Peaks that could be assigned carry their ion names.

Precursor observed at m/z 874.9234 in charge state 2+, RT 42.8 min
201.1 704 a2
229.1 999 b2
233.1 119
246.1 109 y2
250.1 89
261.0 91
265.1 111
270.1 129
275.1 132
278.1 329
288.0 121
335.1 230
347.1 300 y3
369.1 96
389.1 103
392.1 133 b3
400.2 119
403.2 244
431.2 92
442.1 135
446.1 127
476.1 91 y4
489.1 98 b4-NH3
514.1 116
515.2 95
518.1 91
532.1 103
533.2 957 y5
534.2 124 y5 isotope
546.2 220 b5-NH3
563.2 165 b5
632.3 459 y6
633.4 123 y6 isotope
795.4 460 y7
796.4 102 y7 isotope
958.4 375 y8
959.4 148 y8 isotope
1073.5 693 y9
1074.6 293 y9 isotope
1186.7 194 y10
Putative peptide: VEYNGLDYYVGETVK
P(correct): 99%
Modifications: none
Formula: C80H117N17O27
Monoisotopic mass: 1747.8305 Da
Precursor error: +1.0 ppm
Intensity explained: 72%
Cleavages seen: 11 of 14
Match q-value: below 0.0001
From protein: Actin-like segregation protein (alfA, S5DTP8)
Protein positions: 48-62
Protein's organism: Bacillus subtilis
Neutral mass: 1747.832 Da
Order taken from the database: V1-E2, N4-G5, V14-K15

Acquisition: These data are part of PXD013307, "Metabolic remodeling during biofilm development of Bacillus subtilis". The sample comes from Bacillus subtilis subsp. subtilis NCIB 3610 = ATCC 6051 = DSM 10. Experimental condition: strain: NCIB 3610; material: pellicle biofilm cells; time: 32 h. Digested with trypsin. Frag. method: HCD. The fragment scans are low resolution (about ±0.5 m/z).